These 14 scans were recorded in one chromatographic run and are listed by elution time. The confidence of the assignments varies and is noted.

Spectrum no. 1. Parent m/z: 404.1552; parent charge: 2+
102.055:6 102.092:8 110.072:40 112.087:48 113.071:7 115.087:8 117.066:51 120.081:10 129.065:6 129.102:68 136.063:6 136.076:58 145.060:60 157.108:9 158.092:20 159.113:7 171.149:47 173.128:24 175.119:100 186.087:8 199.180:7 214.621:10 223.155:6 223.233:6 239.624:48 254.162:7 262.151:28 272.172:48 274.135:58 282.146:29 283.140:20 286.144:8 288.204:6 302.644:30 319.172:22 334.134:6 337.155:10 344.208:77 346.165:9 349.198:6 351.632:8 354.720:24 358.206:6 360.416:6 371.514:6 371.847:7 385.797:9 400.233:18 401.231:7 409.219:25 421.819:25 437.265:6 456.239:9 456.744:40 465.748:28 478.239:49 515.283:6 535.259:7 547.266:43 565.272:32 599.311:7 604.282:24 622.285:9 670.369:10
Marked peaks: y1+ +R (175.12) | y2+ +S (262.15) | y3+ +F (409.22) | b2+ +SG (145.06) | y1-H2O+ (157.11) | y1-NH3+ (158.09) | y4-H3PO4+ (478.24) | y4-H3PO4++ (239.62) | y5-H3PO4+ (565.27) | y5-H3PO4++ (283.14) | y6-H3PO4+ (622.29) | y6-H2O++ (351.63) | a2+ (117.07) | immonium R-NH3 (112.09) | immonium F (120.08)
Hits:
1) SGSS[+79.9663]FSR: 0.95

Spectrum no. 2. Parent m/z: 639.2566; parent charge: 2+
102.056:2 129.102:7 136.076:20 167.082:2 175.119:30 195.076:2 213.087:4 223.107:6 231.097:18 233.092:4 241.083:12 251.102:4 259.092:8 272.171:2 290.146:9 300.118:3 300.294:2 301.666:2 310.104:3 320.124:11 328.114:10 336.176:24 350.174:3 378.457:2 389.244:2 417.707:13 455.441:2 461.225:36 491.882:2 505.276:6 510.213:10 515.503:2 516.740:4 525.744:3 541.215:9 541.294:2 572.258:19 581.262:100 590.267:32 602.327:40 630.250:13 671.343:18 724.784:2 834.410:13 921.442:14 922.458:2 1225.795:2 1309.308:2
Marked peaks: y1+ +R (175.12) | y2+ +D (290.15) | y4+ +SK (505.28) | y5+ +P (602.33) | y5++ (301.67) | y8++ +SYS[+79.9663] (510.21) | b2+ +EE (259.09) | y6-H3PO4+ (671.34) | y6-H3PO4++ (336.18) | y7-H3PO4+ (834.41) | y7-H3PO4++ (417.71) | y8-H3PO4+ (921.44) | y8-H3PO4++ (461.23) | y9-H3PO4++ (525.74) | b2-H2O+ (241.08) | b3-H2O+ (328.11) | a1+ (102.06) | a2+ (231.10) | prec-H3PO4++ (590.27) | prec-H2O++ (630.25) | int SY-CO (223.11) | int SY-H2O (233.09) | int SY (251.10) | immonium Y (136.08)
Hits:
1) EESYS[+79.9663]PSKDR: 0.99

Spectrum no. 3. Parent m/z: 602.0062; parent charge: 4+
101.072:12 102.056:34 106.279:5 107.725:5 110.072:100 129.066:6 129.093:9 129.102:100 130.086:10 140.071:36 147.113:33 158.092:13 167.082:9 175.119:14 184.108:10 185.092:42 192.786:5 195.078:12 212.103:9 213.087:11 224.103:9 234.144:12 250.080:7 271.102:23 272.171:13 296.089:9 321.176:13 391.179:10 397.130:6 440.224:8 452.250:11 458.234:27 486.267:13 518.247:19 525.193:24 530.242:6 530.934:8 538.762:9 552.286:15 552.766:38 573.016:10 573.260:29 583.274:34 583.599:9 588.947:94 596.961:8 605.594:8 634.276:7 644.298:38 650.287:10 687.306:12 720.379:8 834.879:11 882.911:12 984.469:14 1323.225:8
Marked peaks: y1+ +K (147.11) | y2+ +S (234.14) | y3+ +S (321.18) | y4+ +H (458.23) | y5+ +D (573.26) | y6+ +A (644.30) | y7++ +H (391.18) | y14+++ (518.25) | y16++ +PD (882.91) | y16+++ (588.95) | y1-H2O+ (129.10) | y1-NH3+ (130.09) | y4-H2O+ (440.22) | b2-H2O+ (212.10) | b2-NH3+ (213.09) | a1+ (101.07) | immonium E (102.06) | immonium H (110.07)
Hits:
1) QTES[+79.9663]DPDADRTTLNHADHSSK: 0.75
2) QT[+79.9663]ESDPDADRTTLNHADHSSK: 0.15
Same sequence; the site is what is uncertain.

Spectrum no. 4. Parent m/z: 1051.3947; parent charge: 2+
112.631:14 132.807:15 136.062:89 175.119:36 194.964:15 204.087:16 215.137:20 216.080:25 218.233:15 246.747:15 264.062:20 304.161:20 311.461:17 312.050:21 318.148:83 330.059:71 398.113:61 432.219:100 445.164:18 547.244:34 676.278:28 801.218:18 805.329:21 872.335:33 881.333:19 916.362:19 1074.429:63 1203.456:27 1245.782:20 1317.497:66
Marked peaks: y1+ +R (175.12) | y2+ +E (304.16) | y4+ +GA (432.22) | y5+ +D (547.24) | y6+ +E (676.28) | y7+ +E (805.33) | y8-H2O+ (916.36) | y10-H3PO4+ (1074.43) | y19-H3PO4++ (881.33) | a2+ (215.14)
Hits:
1) LESGGGGEGGEGT[+79.9663]EEEDGAER: 0.99

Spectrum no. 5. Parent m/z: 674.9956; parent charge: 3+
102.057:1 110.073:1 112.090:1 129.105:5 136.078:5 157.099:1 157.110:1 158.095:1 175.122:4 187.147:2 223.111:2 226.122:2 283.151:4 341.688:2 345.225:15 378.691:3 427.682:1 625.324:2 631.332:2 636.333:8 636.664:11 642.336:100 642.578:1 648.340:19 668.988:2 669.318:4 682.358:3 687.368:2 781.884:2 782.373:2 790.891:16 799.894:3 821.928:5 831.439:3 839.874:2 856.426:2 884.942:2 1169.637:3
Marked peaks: y1+ +R (175.12) | y3+ +LG (345.23) | y6+ +QVD (687.37) | y8+ +GS (831.44) | y11+ +PQL (1169.64) | y15++ (821.93) | b7++ (427.68) | b14++ (782.37) | b15++ +D (839.87) | y1-H2O+ (157.11) | y1-NH3+ (158.10) | y16-H3PO4++ (856.43) | y17-H3PO4++ (884.94) | b3-H3PO4+ (283.15) | b7-H3PO4++ (378.69) | b15-H3PO4++ (790.89) | prec-H3PO4+++ (642.34) | prec-H2O+++ (668.99) | prec-NH3+++ (669.32) | int PQ (226.12) | immonium E (102.06)
Hits:
1) RGS[+79.9663]STERPQLGSQVDLGR: 0.85
2) RGSS[+79.9663]TERPQLGSQVDLGR: 0.10
Same sequence; the site is what is uncertain.

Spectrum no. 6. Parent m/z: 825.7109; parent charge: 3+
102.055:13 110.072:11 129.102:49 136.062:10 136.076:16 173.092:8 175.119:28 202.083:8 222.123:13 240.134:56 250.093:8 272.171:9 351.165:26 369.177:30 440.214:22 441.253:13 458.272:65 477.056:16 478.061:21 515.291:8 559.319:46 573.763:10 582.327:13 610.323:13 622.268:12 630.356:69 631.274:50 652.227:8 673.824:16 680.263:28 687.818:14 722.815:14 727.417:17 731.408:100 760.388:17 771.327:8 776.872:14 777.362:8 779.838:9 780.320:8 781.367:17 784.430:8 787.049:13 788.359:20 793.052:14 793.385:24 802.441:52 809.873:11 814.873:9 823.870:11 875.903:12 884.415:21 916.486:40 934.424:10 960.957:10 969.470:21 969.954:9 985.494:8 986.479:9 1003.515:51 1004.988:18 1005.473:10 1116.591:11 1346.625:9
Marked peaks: y1+ +R (175.12) | y4+ +PSV (458.27) | y5+ +T (559.32) | y6+ +A (630.36) | y7+ +T (731.41) | y8+ +A (802.44) | y9+ +N (916.49) | y10+ +S (1003.52) | y11+ +L (1116.59) | y13++ +DD (673.82) | b2+ +[-17.0265]-QK (240.13) | b3+ +E (369.18) | b4+ +A (440.21) | b6+ +GL (610.32) | b12++ (680.26) | b14++ +LS (780.32) | y8-H2O+ (784.43) | y15-H3PO4++ (776.87) | y17-H3PO4++ (884.42) | y19-H3PO4++ (969.47) | y20-H3PO4++ (1004.99) | b2-H2O+ (222.12) | b3-H2O+ (351.17) | b11-H3PO4++ (573.76) | b12-H3PO4++ (631.27) | b13-H3PO4++ (687.82) | b15-H3PO4++ (788.36) | b16-H3PO4++ (823.87) | a6+ (582.33) | prec-H3PO4+++ (793.05) | int AT (173.09) | int SN (202.08) | immonium E (102.06) | immonium H (110.07) | prec-H3PO4+++ iso1 (793.39)
Hits:
1) [-17.0265]-QKEAGLSQS[+79.9663]HDDLSNATATPSVR: 0.90
2) [-17.0265]-QKEAGLS[+79.9663]QSHDDLSNATATPSVR: 0.10
Same sequence; the site is what is uncertain.

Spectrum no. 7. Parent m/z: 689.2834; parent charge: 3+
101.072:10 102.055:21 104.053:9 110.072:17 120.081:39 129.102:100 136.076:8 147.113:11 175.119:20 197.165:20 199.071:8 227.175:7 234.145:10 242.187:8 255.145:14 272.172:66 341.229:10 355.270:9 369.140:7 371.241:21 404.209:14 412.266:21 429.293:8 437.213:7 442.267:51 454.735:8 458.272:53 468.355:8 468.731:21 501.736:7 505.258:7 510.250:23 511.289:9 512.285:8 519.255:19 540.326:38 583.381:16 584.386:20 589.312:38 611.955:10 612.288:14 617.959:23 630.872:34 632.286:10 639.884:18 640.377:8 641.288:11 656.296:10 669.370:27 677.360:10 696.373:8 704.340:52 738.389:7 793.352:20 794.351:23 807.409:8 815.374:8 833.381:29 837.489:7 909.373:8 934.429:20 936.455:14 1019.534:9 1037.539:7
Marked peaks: y1+ +R (175.12) | y2+ +P (272.17) | y3+ +V (371.24) | y4+ +S (458.27) | y5+ +M (589.31) | y6+ +D (704.34) | y7+ +E (833.38) | y8+ +T (934.43) | b3+ +RLA (341.23) | b4+ +A (412.27) | b5+ +Q (540.33) | b6+ +E (669.37) | y2-NH3+ (255.15) | y7-H2O+ (815.37) | b7-H3PO4+ (738.39) | immonium Q (101.07) | immonium E (102.06) | immonium M (104.05)
Hits:
1) RLAAQES[+79.9663]S[+79.9663]ETEDMSVPR: 0.98

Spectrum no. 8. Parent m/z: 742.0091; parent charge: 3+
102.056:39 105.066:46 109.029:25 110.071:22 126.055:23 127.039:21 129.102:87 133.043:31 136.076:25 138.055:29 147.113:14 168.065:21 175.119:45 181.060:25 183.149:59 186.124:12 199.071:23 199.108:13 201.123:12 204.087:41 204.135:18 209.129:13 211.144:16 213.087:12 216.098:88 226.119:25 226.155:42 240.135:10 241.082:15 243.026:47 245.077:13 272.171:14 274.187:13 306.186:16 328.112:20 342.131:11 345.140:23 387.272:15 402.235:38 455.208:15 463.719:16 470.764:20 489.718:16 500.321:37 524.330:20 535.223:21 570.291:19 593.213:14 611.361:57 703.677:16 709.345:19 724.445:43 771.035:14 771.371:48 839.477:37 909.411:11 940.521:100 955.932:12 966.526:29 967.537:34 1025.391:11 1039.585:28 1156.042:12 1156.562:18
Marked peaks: y1+ +R (175.12) | y2+ +V (274.19) | y3+ +L (387.27) | y4+ +H (524.33) | y5+ +S (611.36) | y5++ (306.19) | y6+ +I (724.45) | y7+ +D (839.48) | y8+ +T (940.52) | y8++ (470.76) | y9+ +V (1039.59) | b2+ +KP (226.16) | b6+ (570.29) | b10+ (1025.39) | b11++ +C[+57.0215] (593.21) | b2-NH3+ (209.13) | b2-NH3++ (105.07) | prec-H3PO4+++ (709.35) | int TDGA (345.14) | immonium H (110.07) | immonium C(cam) (133.04)
Hits:
1) KPTDGAS[+79.9663]SSNC[+57.0215]VTDISHLVR: 0.40
2) KPTDGASS[+79.9663]SNC[+57.0215]VTDISHLVR: 0.25
3) KPTDGASSS[+79.9663]NC[+57.0215]VTDISHLVR: 0.25
4) KPT[+79.9663]DGASSSNC[+57.0215]VTDISHLVR: 0.10
Same sequence; the site is what is uncertain.

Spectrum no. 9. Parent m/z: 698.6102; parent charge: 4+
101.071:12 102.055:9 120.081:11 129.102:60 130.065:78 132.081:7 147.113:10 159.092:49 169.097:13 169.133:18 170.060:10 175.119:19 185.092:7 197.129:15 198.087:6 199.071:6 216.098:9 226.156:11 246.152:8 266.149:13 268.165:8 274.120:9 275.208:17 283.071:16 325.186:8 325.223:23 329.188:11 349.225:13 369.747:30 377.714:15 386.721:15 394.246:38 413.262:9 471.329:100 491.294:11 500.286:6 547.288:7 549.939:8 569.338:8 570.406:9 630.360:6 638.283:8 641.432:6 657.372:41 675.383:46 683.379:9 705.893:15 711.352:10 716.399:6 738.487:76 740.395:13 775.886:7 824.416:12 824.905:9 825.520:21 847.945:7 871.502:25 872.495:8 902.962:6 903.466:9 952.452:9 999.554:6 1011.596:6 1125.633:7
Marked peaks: y1+ +K (147.11) | y2+ +K (275.21) | y4+ +PV (471.33) | y5+ +V (570.41) | y6+ +A (641.43) | y7+ +P (738.49) | y7++ (369.75) | y8+ +S (825.52) | y8++ (413.26) | y9+ +W (1011.60) | y10+ +N (1125.63) | y12++ +ST (657.37) | y13++ +P (705.89) | b2+ +KP (226.16) | b4+ +PA (394.25) | b5+ +P (491.29) | b5++ (246.15) | b7+ +PS (675.38) | b8++ +P (386.72) | b9+ +V (871.50) | b10+ +Q (999.55) | b10++ (500.29) | y1-H2O+ (129.10) | y14-H3PO4++ (740.40) | y16-H3PO4++ (847.95) | y17-NH3++ (952.45) | b7-H2O++ (329.19) | b8-H2O++ (377.71) | int PA (169.10) | int PV-CO (169.13) | int PS (185.09) | int PV (197.13) | int QS-H2O (198.09) | int QS (216.10) | int PPA (266.15) | int PAV (268.17) | int WS (274.12) | int PVQ (325.19) | int PVK (325.22) | int PPAPPS (547.29) | immonium Q (101.07) | immonium W (159.09)
Hits:
1) KPPAPPSPVQSQS[+79.9663]PSTNWSPAVPVKK: 0.85
2) KPPAPPSPVQSQSPS[+79.9663]TNWSPAVPVKK: 0.05
Same sequence; the site is what is uncertain.

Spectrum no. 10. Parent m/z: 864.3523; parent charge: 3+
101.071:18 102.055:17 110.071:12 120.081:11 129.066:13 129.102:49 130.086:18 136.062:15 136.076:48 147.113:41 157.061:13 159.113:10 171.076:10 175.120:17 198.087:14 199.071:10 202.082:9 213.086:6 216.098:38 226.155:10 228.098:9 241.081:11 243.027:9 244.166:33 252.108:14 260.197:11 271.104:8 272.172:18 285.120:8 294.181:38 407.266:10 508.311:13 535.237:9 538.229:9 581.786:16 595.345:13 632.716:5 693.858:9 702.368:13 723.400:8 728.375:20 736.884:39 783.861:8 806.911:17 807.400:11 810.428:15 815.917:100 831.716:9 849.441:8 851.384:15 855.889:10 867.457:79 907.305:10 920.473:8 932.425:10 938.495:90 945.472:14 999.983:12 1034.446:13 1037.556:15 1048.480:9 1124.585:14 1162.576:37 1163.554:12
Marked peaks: y1+ +K (147.11) | y2+ +F (294.18) | y3+ +L (407.27) | y4+ +T (508.31) | y5+ +S (595.35) | y6+ +Q (723.40) | y7+ +S (810.43) | y8+ +G (867.46) | y9+ +A (938.50) | y10+ +V (1037.56) | y11+ +S (1124.59) | y1-H2O+ (129.10) | y1-NH3+ (130.09) | y8-H2O+ (849.44) | y9-H2O+ (920.47) | b9-H3PO4+ (907.31) | int AGS-H2O (198.09) | int SGG (202.08) | int AGS (216.10) | immonium Q (101.07) | immonium F (120.08) | immonium Y (136.08)
Hits:
1) YS[+79.9663]QGDDDGSSSSGGSSVAGSQSTLFK: 0.20
2) YSQGDDDGSSSS[+79.9663]GGSSVAGSQSTLFK: 0.15
3) YSQGDDDGSSS[+79.9663]SGGSSVAGSQSTLFK: 0.15
4) YSQGDDDGS[+79.9663]SSSGGSSVAGSQSTLFK: 0.15
Same sequence; the site is what is uncertain.

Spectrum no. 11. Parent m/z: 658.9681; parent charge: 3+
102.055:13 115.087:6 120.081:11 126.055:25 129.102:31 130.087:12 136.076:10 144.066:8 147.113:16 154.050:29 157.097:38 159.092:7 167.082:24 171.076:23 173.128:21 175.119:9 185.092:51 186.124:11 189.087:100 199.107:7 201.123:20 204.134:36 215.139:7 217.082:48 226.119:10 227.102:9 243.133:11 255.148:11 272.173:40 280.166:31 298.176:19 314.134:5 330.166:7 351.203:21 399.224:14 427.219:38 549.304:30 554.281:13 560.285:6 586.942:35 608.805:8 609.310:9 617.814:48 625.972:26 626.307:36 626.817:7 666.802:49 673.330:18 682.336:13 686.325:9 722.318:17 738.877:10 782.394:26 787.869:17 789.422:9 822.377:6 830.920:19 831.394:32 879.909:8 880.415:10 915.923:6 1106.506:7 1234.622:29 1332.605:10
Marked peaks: y1+ +K (147.11) | y2+ +G (204.13) | y3+ +F (351.20) | y5+ +PT (549.30) | y9+ (1106.51) | y11+ +PE (1332.61) | y11++ (666.80) | y13++ +LE (787.87) | y15++ +PS (879.91) | y15+++ (586.94) | b2+ +SE (217.08) | b3+ +P (314.13) | y1-H2O+ (129.10) | y1-NH3+ (130.09) | y2-H2O+ (186.12) | y11-H3PO4+ (1234.62) | y11-H3PO4++ (617.81) | y12-H3PO4++ (682.34) | y12-H2O++ (722.32) | y13-H3PO4++ (738.88) | y14-H3PO4++ (782.39) | y14-H2O++ (822.38) | y15-H3PO4++ (830.92) | a2+ (189.09) | prec-H3PO4+++ (626.31) | int PS-CO (157.10) | int PS-H2O (167.08) | int SL-CO (173.13) | int PS (185.09) | int PT (199.11) | int SL (201.12) | int LE-CO (215.14) | int EP (227.10) | int LE (243.13) | int PSL-H2O (280.17) | int PSL (298.18) | int SLE (330.17) | int EPSL (427.22) | immonium E (102.06) | immonium F (120.08) | y15++ iso1 (880.42)
Hits:
1) SEPSLEPESFRS[+79.9663]PTFGK: 0.80
2) SEPSLEPES[+79.9663]FRSPTFGK: 0.15
Same sequence; the site is what is uncertain.

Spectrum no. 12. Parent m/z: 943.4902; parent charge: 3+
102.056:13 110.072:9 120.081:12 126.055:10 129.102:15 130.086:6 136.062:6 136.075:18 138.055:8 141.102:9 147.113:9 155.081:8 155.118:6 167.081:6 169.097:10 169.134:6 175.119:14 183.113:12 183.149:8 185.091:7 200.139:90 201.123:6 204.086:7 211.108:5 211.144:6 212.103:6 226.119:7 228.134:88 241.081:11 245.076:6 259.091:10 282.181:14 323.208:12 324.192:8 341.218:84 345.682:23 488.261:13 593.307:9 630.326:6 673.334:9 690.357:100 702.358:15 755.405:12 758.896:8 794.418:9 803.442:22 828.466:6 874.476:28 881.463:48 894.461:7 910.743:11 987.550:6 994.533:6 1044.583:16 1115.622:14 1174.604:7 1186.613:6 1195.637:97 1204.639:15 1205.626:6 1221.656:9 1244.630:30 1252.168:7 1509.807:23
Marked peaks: y1+ +R (175.12) | y5+ (593.31) | y6+ +P (690.36) | y6++ (345.68) | y7+ +L (803.44) | y8+ +A (874.48) | y10+ +GL (1044.58) | y11+ +A (1115.62) | y15+ (1509.81) | y15++ (755.41) | y23++ (1244.63) | b2+ +NL (228.13) | b3+ +L (341.22) | b7+ (828.47) | y6-NH3+ (673.33) | y23-H3PO4++ (1195.64) | y24-H3PO4++ (1252.17) | b2-NH3+ (211.11) | b3-H2O+ (323.21) | b3-NH3+ (324.19) | a2+ (200.14) | int PA-CO (141.10) | int PA (169.10) | int LP-CO (183.15) | int LP (211.14) | int PN (212.10) | int LPA (282.18) | int PAYR (488.26) | immonium E (102.06) | immonium Y (136.08)
Hits:
1) NLLPAYRPNLS[+79.9663]PPAEAGLALPPTGYR: 0.90

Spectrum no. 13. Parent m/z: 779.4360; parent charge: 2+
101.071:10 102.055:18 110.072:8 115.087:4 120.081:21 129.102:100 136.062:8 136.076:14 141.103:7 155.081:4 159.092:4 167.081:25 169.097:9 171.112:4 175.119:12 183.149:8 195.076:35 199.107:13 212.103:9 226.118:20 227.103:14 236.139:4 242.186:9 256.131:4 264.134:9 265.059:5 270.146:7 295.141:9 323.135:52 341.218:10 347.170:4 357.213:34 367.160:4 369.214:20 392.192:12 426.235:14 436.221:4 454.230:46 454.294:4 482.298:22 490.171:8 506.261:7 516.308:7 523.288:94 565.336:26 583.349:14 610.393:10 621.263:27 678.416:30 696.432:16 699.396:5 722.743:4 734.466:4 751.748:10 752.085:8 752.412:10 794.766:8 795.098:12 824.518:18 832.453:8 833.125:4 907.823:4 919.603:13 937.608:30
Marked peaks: y3+ +PQI (357.21) | y5+ +PS[+79.9663] (621.26) | b2+ +IK (242.19) | b6+ (610.39) | b8+ +LT (824.52) | b9+ +I (937.61) | y4-H3PO4+ (426.24) | y5-H3PO4+ (523.29) | b9-H2O+ (919.60) | int PTG (256.13) | int PTGL (369.21) | int PTGLL (482.30) | int PS[+79.9663]PQ (490.17) | immonium Q (101.07)
Hits:
1) IKPTGLLTIPS[+79.9663]PQI: 0.90

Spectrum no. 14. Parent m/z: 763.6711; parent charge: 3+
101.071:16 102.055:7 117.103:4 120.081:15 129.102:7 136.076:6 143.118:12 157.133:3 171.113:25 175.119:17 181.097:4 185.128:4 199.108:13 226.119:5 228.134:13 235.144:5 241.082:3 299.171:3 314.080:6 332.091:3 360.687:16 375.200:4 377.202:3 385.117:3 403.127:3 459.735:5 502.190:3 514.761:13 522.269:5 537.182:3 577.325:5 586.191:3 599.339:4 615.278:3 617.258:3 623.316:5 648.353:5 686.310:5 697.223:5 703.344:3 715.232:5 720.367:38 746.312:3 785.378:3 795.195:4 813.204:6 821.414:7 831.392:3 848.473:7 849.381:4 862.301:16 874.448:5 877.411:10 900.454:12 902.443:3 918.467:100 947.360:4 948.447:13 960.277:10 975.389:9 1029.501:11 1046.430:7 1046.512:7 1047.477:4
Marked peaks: y1+ +R (175.12) | y3+ +AE (375.20) | y4+ +F (522.27) | y5+ +T (623.32) | y6+ +P (720.37) | y6++ (360.69) | y7+ +T (821.41) | y8+ +P (918.47) | y8++ (459.74) | y9+ +Q (1046.51) | b6+ (813.20) | b7+ +F (960.28) | y6-NH3+ (703.34) | y8-H2O+ (900.45) | y9-NH3+ (1029.50) | y9-H2O++ (514.76) | b5-H3PO4+ (586.19) | b6-H3PO4+ (715.23) | b6-H2O+ (795.20) | b7-H3PO4+ (862.30) | b8-H3PO4+ (975.39) | b9-H3PO4+ (1046.43) | a2+ (235.14) | int AV-CO (143.12) | int LA-CO (157.13) | int AV (171.11) | int PT-H2O (181.10) | int LA (185.13) | int PT (199.11) | int QP (226.12) | int VQ (228.13) | int AVQ (299.17) | immonium Q (101.07) | immonium E (102.06) | immonium F (120.08) | immonium Y (136.08)
Hits:
1) VYS[+79.9663]S[+79.9663]SEFLAVQPTPTFAER: 0.40
2) VY[+79.9663]SS[+79.9663]SEFLAVQPTPTFAER: 0.15
3) VY[+79.9663]S[+79.9663]SSEFLAVQPTPTFAER: 0.15
4) VYSS[+79.9663]S[+79.9663]EFLAVQPTPTFAER: 0.10
Same sequence; the site is what is uncertain.

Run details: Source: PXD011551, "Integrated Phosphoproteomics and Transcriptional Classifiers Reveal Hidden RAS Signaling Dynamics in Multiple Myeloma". In terms of species, the sample is from Homo sapiens. Experimental condition: health: multiple myeloma; strain: AMO-1; extract: phosphopeptide enrichment (Fe3+-IMAC). The protease here was trypsin. Measured on Q Exactive Plus (HCD).